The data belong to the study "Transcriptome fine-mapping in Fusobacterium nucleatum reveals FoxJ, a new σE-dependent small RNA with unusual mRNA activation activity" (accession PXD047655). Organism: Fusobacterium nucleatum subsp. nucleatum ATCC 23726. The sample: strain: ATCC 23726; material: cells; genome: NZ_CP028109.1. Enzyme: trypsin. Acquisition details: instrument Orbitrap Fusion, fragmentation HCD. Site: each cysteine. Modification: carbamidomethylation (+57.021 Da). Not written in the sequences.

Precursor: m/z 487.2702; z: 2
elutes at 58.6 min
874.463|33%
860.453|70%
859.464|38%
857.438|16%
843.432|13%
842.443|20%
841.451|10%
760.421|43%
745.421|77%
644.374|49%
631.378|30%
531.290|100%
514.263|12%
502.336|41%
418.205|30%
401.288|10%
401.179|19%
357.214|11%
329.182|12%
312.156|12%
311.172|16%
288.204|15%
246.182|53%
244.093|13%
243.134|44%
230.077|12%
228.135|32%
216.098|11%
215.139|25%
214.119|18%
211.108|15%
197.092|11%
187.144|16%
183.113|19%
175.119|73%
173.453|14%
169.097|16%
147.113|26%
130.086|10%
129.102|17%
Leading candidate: INTILNER via the M+1 peak - probable
Calculated monoisotopic mass: 971.5400 Da
Intensity explained: 53%
Backbone bonds with an ion: 6 of 7
Protein: Large ribosomal subunit protein uL29 (rpmC, Q8RIG3)
Position in protein: 53-60
Order not shown by the fragments: N6-E7
Peak labels:
ion	m/z
y4	531.290
y6	745.421
y1	175.119
y5	644.374
y7	859.464
b2	228.135
y3	418.205
int. TI	215.139
y7-NH3	842.443
y3-NH3	401.179
int. TI-CO	187.144
b3-H2O	311.172
b2-NH3	211.108
int. NE	244.093
y4-NH3	514.263
b3	329.182
b3-NH3	312.156
int. NT	216.098
y7-H2O	841.451